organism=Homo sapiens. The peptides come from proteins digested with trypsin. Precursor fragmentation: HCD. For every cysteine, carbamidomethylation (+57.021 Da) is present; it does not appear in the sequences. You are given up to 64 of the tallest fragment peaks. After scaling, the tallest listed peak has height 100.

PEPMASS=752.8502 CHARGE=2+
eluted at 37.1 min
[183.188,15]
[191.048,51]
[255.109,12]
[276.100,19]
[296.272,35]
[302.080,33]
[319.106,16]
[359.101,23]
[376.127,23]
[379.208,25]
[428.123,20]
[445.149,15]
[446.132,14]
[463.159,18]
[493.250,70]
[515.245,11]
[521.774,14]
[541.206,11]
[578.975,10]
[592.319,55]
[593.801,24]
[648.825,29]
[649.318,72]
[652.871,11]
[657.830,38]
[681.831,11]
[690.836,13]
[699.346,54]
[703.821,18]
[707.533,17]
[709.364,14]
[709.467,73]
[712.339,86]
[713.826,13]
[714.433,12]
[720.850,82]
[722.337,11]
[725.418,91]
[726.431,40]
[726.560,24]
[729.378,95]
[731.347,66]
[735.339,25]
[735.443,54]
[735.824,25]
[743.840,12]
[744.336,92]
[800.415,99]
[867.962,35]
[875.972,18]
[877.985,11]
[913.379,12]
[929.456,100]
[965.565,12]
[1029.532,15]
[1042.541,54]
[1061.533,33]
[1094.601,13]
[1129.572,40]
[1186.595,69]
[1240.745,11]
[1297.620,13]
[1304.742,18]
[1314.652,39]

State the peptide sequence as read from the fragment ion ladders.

Precursor neutral mass is 1503.686 Da (m/z 752.8502, charge state 2+).

Series: y; read from: C-terminus; start: water plus a proton (19.018):
y(n) 379.208: +360.190 = residues left unassigned
y(n) 493.250: +114.042 = N
y(n) 592.319: +99.069 = V
y(n) 729.378: +137.059 = H
y(n) 800.415: +71.037 = A
y(n) 929.456: +129.041 = E
y(n) 1042.541: +113.085 = L/I
y(n) 1129.572: +87.031 = S
y(n) 1186.595: +57.023 = G
y(n) 1314.652: +128.057 = Q
Step from the final y ion to the whole peptide (MH+): 190.04 = M(+15.99) with the terminal +43.01

From the N-terminus, the b series, with one proton (1.007) as its origin:
b1 191.048: +190.041 = M(+15.99) with the terminal +43.01
b2 319.106: +128.058 = Q
b3 376.127: +57.021 = G
b4 463.159: +87.032 = S
b(n) 913.379: +450.220 = residues left unassigned

Combined: [Carbamyl]-M[Oxidation]QGSLEAHVN[360.190 Da]. These steps give only the mass of each gap. I and L are not distinguished.

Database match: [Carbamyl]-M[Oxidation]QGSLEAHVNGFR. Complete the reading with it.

360.190 = GFR (calculated 360.191)
The peptide's calculated mass is 1503.689 Da.

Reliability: very high
Ion assignments: 379.208 is y3, 493.250 is y4, 592.319 is y5, 729.378 is y6, 800.415 is y7, 929.456 is y8, 1042.541 is y9, 521.774 is y9 2+, 1129.572 is y10, 1186.595 is y11, 593.801 is y11 2+, 1314.652 is y12, 657.830 is y12 2+, 191.048 is b1, 319.106 is b2, 376.127 is b3, 463.159 is b4, 913.379 is b8, 1297.620 is y12-NH3, 648.825 is y12-H2O 2+, 649.318 is y12-NH3 2+, 255.109 is b2-CH4SO, 302.080 is b2-NH3, 359.101 is b3-NH3, 445.149 is b4-H2O, 446.132 is b4-NH3, 720.850 is p-CH4SO 2+, 743.840 is p-H2O 2+, 744.336 is p-NH3 2+